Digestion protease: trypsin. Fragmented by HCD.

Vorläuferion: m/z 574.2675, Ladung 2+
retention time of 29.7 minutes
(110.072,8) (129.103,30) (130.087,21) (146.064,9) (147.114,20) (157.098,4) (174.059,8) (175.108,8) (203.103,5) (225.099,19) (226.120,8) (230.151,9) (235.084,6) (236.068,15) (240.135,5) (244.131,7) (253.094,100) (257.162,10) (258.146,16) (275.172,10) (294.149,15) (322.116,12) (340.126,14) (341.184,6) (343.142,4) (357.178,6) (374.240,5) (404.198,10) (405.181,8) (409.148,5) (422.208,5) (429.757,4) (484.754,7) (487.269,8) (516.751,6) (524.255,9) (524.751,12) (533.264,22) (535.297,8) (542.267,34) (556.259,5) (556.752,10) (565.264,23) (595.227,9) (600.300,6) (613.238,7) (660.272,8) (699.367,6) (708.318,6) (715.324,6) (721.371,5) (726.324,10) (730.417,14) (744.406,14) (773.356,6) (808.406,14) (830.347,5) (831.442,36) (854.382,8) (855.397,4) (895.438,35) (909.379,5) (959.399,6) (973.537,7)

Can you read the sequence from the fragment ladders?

In neutral form, the 2+ precursor at m/z 574.2675 has a mass of 1146.520 Da.

y ions read from the C-terminal end; the starting point is water plus a proton (19.018):
y1 147.114: +128.096 = K
y2 294.149: +147.035 = M(+15.99)
y3 422.208: +128.059 = Q
y4 535.297: +113.089 = L/I
y5 721.371: +186.074 = W
y6 808.406: +87.035 = S
y7 895.438: +87.032 = S
From the last y ion to the intact peptide (MH+): 252.09 = possibly D + H

b ladder (N-terminus first), start = proton (1.007):
b2 253.094: +252.087 = possibly D + H
b3 340.126: +87.032 = S
b5 613.238: +273.112 = possibly C(+57.02) + L/I, or S + W
b6 726.324: +113.086 = L/I
b7 854.382: +128.058 = Q
MH+ minus water minus the last b ion: 275.14 = possibly F + Q, or K + M(+15.99)

Putting the steps together: [252.087 Da]SSWLQM(+15.99)K. This is not a full sequence. L is written for L/I.

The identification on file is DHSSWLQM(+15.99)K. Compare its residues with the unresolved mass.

252.087: DH, 252.086 by calculation
Its calculated mass is 1146.513 Da, and the precursor gives 1146.520.

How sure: 99%
Identified fragments: y1 (147.114) | y2 (294.149) | y3 (422.208) | y4 (535.297) | y5 (721.371) | y6 (808.406) | y7 (895.438) | y8++ (516.751) | b2 (253.094) | b3 (340.126) | b5 (613.238) | b6 (726.324) | b7 (854.382) | y1-H2O (129.103) | y1-NH3 (130.087) | y2-CH4SO (230.151) | y3-H2O (404.198) | y3-NH3 (405.181) | y6-CH4SO (744.406) | y7-CH4SO (831.442) | y8-CH4SO++ (484.754) | b2-H2O (235.084) | b3-H2O (322.116) | b4-H2O (409.148) | b5-H2O (595.227) | b6-H2O (708.318) | a2 (225.099) | parent-CH4SO++ (542.267) | parent-H2O++ (565.264) | immonium H (110.072)